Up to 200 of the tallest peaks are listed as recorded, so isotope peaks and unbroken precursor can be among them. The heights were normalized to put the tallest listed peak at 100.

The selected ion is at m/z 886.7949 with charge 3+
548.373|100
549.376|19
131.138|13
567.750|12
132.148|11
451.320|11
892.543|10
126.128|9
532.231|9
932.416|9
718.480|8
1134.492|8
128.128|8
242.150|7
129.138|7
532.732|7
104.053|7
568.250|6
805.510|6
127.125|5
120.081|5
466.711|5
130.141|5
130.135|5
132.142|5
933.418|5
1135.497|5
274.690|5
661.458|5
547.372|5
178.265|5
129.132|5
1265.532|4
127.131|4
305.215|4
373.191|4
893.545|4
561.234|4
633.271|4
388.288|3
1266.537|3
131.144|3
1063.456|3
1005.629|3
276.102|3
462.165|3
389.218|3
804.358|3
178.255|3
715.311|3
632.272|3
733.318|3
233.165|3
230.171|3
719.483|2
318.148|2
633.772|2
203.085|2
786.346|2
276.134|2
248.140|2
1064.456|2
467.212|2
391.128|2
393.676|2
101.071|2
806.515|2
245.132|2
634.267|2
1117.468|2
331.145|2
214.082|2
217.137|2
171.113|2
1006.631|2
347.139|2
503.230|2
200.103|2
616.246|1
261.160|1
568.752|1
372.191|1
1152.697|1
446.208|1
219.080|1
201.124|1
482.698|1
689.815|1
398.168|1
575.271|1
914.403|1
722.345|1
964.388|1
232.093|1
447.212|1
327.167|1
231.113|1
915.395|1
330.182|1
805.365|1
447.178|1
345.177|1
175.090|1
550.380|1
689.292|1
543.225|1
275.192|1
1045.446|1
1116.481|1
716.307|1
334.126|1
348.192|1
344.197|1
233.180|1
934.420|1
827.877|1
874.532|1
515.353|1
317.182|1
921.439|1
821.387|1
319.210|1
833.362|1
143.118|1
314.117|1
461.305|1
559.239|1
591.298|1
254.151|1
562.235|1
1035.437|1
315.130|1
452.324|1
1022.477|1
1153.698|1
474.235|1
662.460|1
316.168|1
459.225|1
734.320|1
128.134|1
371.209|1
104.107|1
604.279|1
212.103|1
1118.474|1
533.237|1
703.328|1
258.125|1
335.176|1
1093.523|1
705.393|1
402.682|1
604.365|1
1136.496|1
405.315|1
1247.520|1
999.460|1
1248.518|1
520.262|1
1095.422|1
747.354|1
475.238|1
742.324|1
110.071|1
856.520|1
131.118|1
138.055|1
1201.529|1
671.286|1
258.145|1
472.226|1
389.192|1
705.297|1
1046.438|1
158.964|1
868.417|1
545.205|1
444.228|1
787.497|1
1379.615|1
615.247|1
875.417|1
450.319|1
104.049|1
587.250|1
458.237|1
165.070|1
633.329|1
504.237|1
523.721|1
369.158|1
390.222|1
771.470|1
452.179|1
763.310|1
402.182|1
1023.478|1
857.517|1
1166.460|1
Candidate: VAM(ox)QDATAQMAMLQFISSGLPK(tmtpro) (0.99)
Chemical formula: C109[13C]7H193N27[15N]2O35S3 | Calculated monoisotopic mass: 2657.3552 Da | Precursor mass error: +2.9 ppm | Matched intensity: 77% | Species: Mus musculus | Observed mass: 2657.363 Da | Stretches of unproven order: V1-A2, L13-Q14
Interpreted peaks: y2 548.37, y2 iso1 549.38, reporter 131.14, reporter 132.15, y1 451.32, y6 892.54, reporter 126.13, b9 932.42, y4 718.48, b11 1134.49, reporter 128.13, int. LQ 242.15, reporter 129.14, imm(M) 104.05, y5 805.51, reporter 127.13, imm(F) 120.08, reporter 130.14, reporter 130.14, reporter 132.14, b9 iso1 933.42, b11 iso1 1135.50, y2++ 274.69, y3 661.46, reporter 129.13, b12 1265.53, reporter 127.13, intact tag 305.22, int. MLQ 373.19, y6 iso1 893.55, b5 561.23, b12 iso1 1266.54, reporter 131.14, b10 1063.46, y7 1005.63, int. M(ox)Q 276.10, int. AM(ox)QD 462.17, int. LQF 389.22, b8 804.36, b7-H2O 715.31, b6 632.27, b7 733.32, int. FI-CO 233.17, y4 iso1 719.48, b3 318.15, int. MA 203.09, b8-H2O 786.35, int. QF 276.13, int. QF-CO 248.14, b10 iso1 1064.46, int. M(ox)QD 391.13, imm(Q) 101.07, y5 iso1 806.52, int. ML 245.13, b11-NH3 1117.47, int. AQM 331.15, int. SSG-H2O 214.08, int. ML-CO 217.14, b2 171.11, y7 iso1 1006.63, int. AM(ox)Q 347.14, int. AQ 200.10, int. FI 261.16, int. ATAQ 372.19, y8 1152.70, b4 446.21, int. AM(ox) 219.08, int. IS 201.12, b9-H2O 914.40, int. SSG 232.09, int. MAML 447.21, b9-NH3 915.40, int. FIS-H2O 330.18, b8 iso1 805.37, int. ISSG 345.18, int. MA-CO 175.09, y2 iso2 550.38, b5-H2O 543.23, y2++ iso1 275.19, b10-H2O 1045.45, b11-H2O 1116.48, int. MAM 334.13, int. FIS 348.19, b9 iso2 934.42, y6-H2O 874.53, a2 143.12, b3-CH4SO 254.15, b5 iso1 562.24, int. QDA 315.13, y1 iso1 452.32, y8 iso1 1153.70, y3 iso1 662.46, int. AML 316.17, b7 iso1 734.32, reporter 128.13, a6 604.28, b11-NH3 iso1 1118.47, a5 533.24, b11 iso2 1136.50, b12-H2O 1247.52, b10-CH4SO 999.46, b12-H2O iso1 1248.52, int. MLQF 520.26, b12-CH4SO 1201.53, int. SGL 258.15, b9-CH4SO 868.42, int. AMLQ 444.23, y5-H2O 787.50, b6-NH3 615.25, int. LQF iso1 390.22, int. AQMA 402.18

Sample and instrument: The analysed material came from Mus musculus. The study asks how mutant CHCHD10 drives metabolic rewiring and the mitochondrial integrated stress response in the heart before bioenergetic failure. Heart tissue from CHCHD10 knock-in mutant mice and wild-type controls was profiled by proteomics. Experimental condition: material: heart. Proteins were subjected to digestion with trypsin. The mass spectrometer used was Orbitrap Fusion Lumos, with HCD as the fragmentation method.